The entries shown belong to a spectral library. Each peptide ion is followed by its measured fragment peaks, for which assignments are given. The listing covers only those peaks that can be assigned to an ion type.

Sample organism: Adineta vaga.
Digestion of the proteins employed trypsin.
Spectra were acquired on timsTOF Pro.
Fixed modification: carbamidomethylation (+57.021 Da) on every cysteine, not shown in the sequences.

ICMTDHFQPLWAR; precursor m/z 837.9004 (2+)
246.155 -> 9 y2
274.121 -> 23 b2
354.143 -> 6 internal-TDH
415.212 -> 6 y3-NH3
432.239 -> 13 y3
506.216 -> 7 b4
508.157 -> 5 internal-CMTD
527.785 -> 11 y8^2+
545.319 -> 7 y4
565.734 -> 4 b9^2+
585.294 -> 4 y9^2+
603.229 -> 6 b5-H2O
621.237 -> 13 b5
625.345 -> 13 y5-NH3
626.810 -> 5 y10-H2O^2+
635.824 -> 23 y10^2+
642.373 -> 100 y5
701.340 -> 37 y11^2+
730.301 -> 22 a6
753.399 -> 6 y6-NH3
758.299 -> 16 b6
770.430 -> 44 y6
772.848 -> 8 y12-NH3^2+
781.355 -> 57 y12^2+
828.894 -> 29 precursor-H2O^2+
829.394 -> 39 precursor-NH3^2+
877.367 -> 7 a7
905.367 -> 18 b7
917.497 -> 56 y7
1033.424 -> 40 b8
1054.561 -> 24 y8
1169.584 -> 10 y9
1243.562 -> 5 b10
1270.635 -> 11 y10
1401.684 -> 12 y11
1500.680 -> 4 b12
Conf.: 99%

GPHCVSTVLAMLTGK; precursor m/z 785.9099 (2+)
274.129 -> 7 b3-H2O
292.140 -> 10 b3
305.184 -> 8 y3
418.266 -> 17 y4
452.167 -> 16 b4
549.307 -> 30 y5
551.246 -> 20 b5
620.345 -> 33 y6
638.273 -> 8 b6
708.871 -> 100 y13^2+
733.435 -> 18 y7
757.400 -> 7 y14^2+
776.900 -> 34 precursor-H2O^2+
838.383 -> 8 b8
1020.574 -> 35 y10
1022.515 -> 9 b10
1101.613 -> 38 y11-H2O
1119.638 -> 8 y11
Conf.: 99%